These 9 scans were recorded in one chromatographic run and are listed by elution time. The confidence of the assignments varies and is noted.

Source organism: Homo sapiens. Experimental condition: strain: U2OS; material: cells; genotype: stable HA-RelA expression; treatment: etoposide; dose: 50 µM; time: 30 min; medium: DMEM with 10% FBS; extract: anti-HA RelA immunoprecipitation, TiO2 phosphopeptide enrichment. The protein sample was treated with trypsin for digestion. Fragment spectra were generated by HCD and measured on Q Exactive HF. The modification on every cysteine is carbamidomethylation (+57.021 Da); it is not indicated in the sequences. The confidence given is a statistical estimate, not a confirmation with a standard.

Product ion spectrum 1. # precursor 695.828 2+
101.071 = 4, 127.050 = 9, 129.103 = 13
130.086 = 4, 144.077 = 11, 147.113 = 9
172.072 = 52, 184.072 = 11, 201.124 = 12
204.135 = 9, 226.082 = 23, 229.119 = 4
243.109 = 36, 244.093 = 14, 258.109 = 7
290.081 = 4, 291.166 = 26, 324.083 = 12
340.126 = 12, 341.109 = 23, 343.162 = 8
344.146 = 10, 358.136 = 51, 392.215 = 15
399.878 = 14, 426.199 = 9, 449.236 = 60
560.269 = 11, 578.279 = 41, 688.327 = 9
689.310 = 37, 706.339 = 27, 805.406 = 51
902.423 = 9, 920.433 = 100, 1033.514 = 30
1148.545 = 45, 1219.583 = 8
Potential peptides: {"NGADIDVQEGTSGK": "almost certain, 99%"}
Modifications: none
Measured neutral mass: 1389.641 Da
Residues the ladder does not order: N1-G2
Peak identities:
  147.113 y1
  204.135 y2
  291.166 y3
  392.215 y4
  449.236 y5
  578.279 y6
  706.339 y7
  805.406 y8
  920.433 y9
  1033.514 y10
  1148.545 y11
  1219.583 y12
  172.072 b2
  243.109 b3
  358.136 b4
  129.103 y1-H2O
  130.086 y1-NH3
  560.269 y6-H2O
  688.327 y7-H2O
  689.310 y7-NH3
  902.423 y9-H2O
  226.082 b3-NH3
  340.126 b4-H2O
  341.109 b4-NH3
  144.077 a2
  201.124 internal-DI-CO
  229.119 internal-DI
  244.093 internal-GAD
  258.109 internal-QE
  343.162 internal-DVQ
  344.146 internal-DID
  101.071 imm(Q)

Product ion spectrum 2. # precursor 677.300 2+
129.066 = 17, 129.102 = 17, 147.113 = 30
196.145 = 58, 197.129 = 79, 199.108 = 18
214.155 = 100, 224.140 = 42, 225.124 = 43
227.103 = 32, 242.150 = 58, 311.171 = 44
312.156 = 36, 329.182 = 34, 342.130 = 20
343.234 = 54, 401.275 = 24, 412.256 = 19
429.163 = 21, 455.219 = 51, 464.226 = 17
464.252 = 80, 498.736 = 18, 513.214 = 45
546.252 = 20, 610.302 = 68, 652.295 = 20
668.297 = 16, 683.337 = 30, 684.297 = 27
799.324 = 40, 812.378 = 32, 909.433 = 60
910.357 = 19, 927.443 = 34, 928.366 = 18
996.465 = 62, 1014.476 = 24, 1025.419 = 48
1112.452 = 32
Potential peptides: {"QLSPEDSSS(ph)PVK": "highly likely, 90%"}
Modifications: phosphorylation on S9
Measured neutral mass: 1352.585 Da
Residues the ladder does not order: Q1-L2, S7-S9, P10-V11
Peak identities:
  147.113 y1
  343.234 y3
  684.297 y6
  799.324 y7
  928.366 y8
  1025.419 y9
  513.214 y9^2
  1112.452 y10
  242.150 b2
  329.182 b3
  129.102 y1-H2O
  412.256 y4-H3PO4
  910.357 y8-H2O
  927.443 y9-H3PO4
  464.226 y9-H3PO4^2
  1014.476 y10-H3PO4
  224.140 b2-H2O
  225.124 b2-NH3
  311.171 b3-H2O
  312.156 b3-NH3
  652.295 b6-H2O
  214.155 a2
  668.297 prec-H2O^2
  197.129 internal-PV
  199.108 internal-PE-CO
  227.103 internal-PE
  342.130 internal-PED
  429.163 internal-SPED

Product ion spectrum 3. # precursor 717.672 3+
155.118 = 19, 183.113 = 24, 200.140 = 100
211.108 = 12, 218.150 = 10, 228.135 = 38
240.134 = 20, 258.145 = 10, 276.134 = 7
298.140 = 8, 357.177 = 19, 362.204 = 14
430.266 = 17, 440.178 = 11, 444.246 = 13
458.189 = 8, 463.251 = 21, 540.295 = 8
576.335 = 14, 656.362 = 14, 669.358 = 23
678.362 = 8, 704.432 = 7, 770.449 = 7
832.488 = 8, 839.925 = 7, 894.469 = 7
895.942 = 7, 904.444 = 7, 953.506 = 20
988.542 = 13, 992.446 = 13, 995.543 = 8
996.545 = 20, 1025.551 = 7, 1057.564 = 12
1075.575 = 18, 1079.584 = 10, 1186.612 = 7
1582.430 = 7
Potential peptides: {"NLETSSAFQSSS(ph)QKLTSQK": "about even, 45%", "NLETSSAFQSS(ph)SQKLTSQK": "less likely, 35%", "NLETSSAFQS(ph)SSQKLTSQK": "less likely, 10%"}
Measured neutral mass: 2149.994 Da
Peak identities under the best match:
  362.204 y3
  463.251 y4
  576.335 y5
  704.432 y6
  832.488 y7
  228.135 b2
  357.177 b3
  258.145 y2-NH3
  988.542 y9-H3PO4
  1075.575 y10-H3PO4
  211.108 b2-NH3
  200.140 a2
  276.134 internal-FQ
  430.266 internal-KLTS

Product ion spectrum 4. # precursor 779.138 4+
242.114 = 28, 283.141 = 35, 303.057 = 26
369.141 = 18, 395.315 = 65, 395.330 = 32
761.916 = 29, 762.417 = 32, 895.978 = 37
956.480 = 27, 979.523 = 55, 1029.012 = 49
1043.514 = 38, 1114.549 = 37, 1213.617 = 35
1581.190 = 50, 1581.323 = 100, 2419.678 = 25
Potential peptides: {"STAQQELDGKPAS(ph)PTPVIVASHTANKEEK": "about even, 40%", "STAQQELDGKPASPT(ph)PVIVASHTANKEEK": "less likely, 15%"}
Measured neutral mass: 3112.523 Da
Peak identities under the best match:
  956.480 y8
  1043.514 y9
  1114.549 y10
  1213.617 y11
  761.916 y14^2
  979.523 y19-H3PO4^2
  242.114 b3-H2O
  762.417 y14^2 13C

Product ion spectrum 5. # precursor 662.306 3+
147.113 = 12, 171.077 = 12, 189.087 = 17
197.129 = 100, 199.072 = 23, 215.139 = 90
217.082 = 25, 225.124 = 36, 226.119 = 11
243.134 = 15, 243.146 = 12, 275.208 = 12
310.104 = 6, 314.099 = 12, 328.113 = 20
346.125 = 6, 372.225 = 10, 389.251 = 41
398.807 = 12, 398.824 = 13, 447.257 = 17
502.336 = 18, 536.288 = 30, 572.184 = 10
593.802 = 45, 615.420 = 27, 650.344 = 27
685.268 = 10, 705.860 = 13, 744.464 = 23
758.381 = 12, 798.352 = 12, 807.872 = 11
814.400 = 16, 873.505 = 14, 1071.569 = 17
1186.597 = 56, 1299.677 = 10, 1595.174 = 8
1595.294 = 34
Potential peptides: {"EIESEIDS(ph)EEELINKK": "almost certain, 99%"}
Modifications: phosphorylation on S8
Measured neutral mass: 1983.896 Da
Residues the ladder does not order: E1-I2, E3-E9
Peak identities:
  147.113 y1
  275.208 y2
  389.251 y3
  502.336 y4
  615.420 y5
  744.464 y6
  873.505 y7
  243.134 b2
  372.225 y3-NH3
  1071.569 y9-H3PO4
  536.288 y9-H3PO4^2
  1186.597 y10-H3PO4
  593.802 y10-H3PO4^2
  1299.677 y11-H3PO4
  650.344 y11-H3PO4^2
  758.381 y13-H3PO4^2
  225.124 b2-H2O
  798.352 b7-H2O
  215.139 a2
  189.087 internal-ES-CO
  199.072 internal-ES-H2O
  217.082 internal-ES
  243.146 internal-NK
  328.113 internal-ESE-H2O
  346.125 internal-ESE

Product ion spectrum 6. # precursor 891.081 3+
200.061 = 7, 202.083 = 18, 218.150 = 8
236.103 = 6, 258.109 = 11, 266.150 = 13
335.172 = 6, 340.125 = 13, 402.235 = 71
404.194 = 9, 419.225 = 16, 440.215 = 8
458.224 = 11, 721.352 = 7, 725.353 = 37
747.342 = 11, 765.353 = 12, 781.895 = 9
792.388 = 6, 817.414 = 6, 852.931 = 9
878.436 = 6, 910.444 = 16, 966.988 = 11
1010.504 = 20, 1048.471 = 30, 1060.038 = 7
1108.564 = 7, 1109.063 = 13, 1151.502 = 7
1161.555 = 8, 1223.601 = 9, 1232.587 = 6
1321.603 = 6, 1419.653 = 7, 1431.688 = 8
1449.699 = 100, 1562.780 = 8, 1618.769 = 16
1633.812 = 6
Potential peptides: {"NSSS(ph)PVSLDAALPESSNVYRDPSAK": "more likely than not, 75%", "NSS(ph)SPVSLDAALPESSNVYRDPSAK": "less likely, 20%"}
Measured neutral mass: 2670.221 Da
Peak identities under the best match:
  218.150 y2
  402.235 y4
  1223.601 y11
  1449.699 y13
  725.353 y13^2
  1562.780 y14
  781.895 y14^2
  1633.812 y15
  817.414 y15^2
  852.931 y16^2
  910.444 y17^2
  966.988 y18^2
  1010.504 y19^2
  1060.038 y20^2
  1108.564 y21^2
  202.083 b2
  1431.688 y13-H2O
  258.109 internal-DAA
  1109.063 y21^2 13C

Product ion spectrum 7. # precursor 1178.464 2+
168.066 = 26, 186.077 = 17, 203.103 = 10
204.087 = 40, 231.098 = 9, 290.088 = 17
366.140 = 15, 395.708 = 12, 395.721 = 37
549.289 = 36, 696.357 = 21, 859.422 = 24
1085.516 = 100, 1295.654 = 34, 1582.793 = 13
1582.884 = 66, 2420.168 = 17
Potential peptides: {"TEDTDCDGS(ph)PLPEYFTEATK": "more likely than not, 80%", "TEDT(ph)DCDGSPLPEYFTEATK": "less likely, 10%"}
Measured neutral mass: 2354.913 Da
Peak identities under the best match:
  549.289 y5
  696.357 y6
  859.422 y7
  1085.516 y9
  1295.654 y11
  231.098 b2
  203.103 a2

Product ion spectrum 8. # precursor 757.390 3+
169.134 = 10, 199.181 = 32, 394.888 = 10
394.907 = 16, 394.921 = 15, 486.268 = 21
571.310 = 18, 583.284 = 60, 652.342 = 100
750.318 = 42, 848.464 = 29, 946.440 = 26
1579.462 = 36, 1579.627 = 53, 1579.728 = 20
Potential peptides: {"LLGESALEGINLNPVPS(ph)PNQK": "about even, 60%"}
Measured neutral mass: 2269.148 Da
Peak identities:
  486.268 y4
  750.318 y6
  946.440 y8
  571.310 b6
  652.342 y6-H3PO4
  848.464 y8-H3PO4
  199.181 a2

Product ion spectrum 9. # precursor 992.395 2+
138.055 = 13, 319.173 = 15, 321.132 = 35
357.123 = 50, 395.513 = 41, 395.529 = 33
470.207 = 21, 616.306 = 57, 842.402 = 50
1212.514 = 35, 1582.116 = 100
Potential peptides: {"(pyro)-QMNLGFGDES(ph)PEPEASGR": "highly likely, 90%"}
Modifications: cyclisation to pyroglutamate on the N-terminus and phosphorylation on S10
Measured neutral mass: 1982.775 Da
Residues the ladder does not order: Q1-N3, G5-S10, P11-E12, P13-A15, S16-R18
Peak identities:
  319.173 y3
  616.306 y6
  842.402 y8
  357.123 b3
  470.207 b4
  1212.514 y12-H3PO4